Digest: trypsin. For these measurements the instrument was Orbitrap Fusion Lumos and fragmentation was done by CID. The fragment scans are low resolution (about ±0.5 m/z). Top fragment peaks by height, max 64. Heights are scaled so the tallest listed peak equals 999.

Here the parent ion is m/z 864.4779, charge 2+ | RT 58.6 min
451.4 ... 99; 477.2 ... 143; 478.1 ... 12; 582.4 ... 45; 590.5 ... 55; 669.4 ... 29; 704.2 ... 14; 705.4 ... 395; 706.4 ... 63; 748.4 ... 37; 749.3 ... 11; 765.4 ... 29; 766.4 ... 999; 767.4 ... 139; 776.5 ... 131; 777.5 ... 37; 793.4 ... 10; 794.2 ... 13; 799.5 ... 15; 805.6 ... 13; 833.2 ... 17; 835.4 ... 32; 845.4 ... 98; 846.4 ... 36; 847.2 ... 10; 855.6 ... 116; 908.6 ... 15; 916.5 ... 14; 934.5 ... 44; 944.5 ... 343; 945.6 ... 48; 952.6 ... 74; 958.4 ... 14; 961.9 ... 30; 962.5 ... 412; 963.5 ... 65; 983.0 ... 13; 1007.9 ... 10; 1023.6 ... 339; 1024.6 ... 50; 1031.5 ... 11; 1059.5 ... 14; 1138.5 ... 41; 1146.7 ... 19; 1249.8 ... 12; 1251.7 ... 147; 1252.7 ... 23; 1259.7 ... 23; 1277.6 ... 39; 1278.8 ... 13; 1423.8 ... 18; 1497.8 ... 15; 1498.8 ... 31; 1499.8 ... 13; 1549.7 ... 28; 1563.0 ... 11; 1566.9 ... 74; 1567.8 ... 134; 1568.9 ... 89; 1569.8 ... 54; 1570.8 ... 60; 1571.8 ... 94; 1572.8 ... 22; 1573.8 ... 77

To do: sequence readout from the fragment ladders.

Precursor (2+) at m/z 864.4779: neutral mass 1726.941 Da.

Beginning at water plus a proton (19.018), read the y ions from the C-terminus:
y1 451.4: +432.4 = K(+304.21)
y2 582.4: +131.0 = M
y3 669.4: +87.0 = S
y4 766.4: +97.0 = P
y 952.6: +186.2 = a gap that fits W, or A + D, or E + G, or S + V (order open)
y 1023.6: +71.0 = A
y 1138.5: +114.9 = D
y 1251.7: +113.2 = L/I
End of the y ladder to MH+: 476.2 = a gap that fits A + T, or D + G, after taking off the terminal +304.21 (order open)

b series read N-terminus first; origin at a proton (1.007):
b2 477.2: +476.2 = a gap that fits A + T, or D + G, after taking off the terminal +304.21 (order open)
b3 590.5: +113.3 = L/I
b4 705.4: +114.9 = D
b5 776.5: +71.1 = A
b 962.5: +186.0 = a gap that fits W, or A + D, or E + G, or S + V (order open)
b 1277.6: +315.1 = a gap that fits E + W (order open)
Going from the last b ion to the whole peptide (MH+ minus water): 432.3 = K(+304.21)

Result: (476.2 Da)LDA(186.0 Da)PSMK(tmtpro), incomplete where a mass is shown. Mass does not tell L from I, so L stands for either.

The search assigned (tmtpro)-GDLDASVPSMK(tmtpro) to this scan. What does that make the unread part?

Gap 476.2 -> (tmtpro)-GD (476.256)
Gap 186.0 -> SV (186.100)
Total: 1726.942 Da calculated, 1726.941 Da from the precursor.

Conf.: 99%
Identified fragments: 766.4 = y4; 962.5 = b7; 705.4 = b4; 944.5 = b7-H2O; 1023.6 = y7; 1251.7 = y9; 477.2 = b2; 767.4 = y4 M+1; 776.5 = b5; 855.6 = p-H2O^2+; 451.4 = y1; 845.4 = b6-H2O; 952.6 = y6; 963.5 = b7 M+1; 706.4 = b4 M+1; 590.5 = b3; 1024.6 = y7 M+1; 945.6 = b7-H2O M+1; 582.4 = y2; 1138.5 = y8; 1277.6 = b10; 777.5 = b5 M+1; 835.4 = a6; 669.4 = y3; 1252.7 = y9 M+1; 1259.7 = b10-H2O; 478.1 = b2 M+1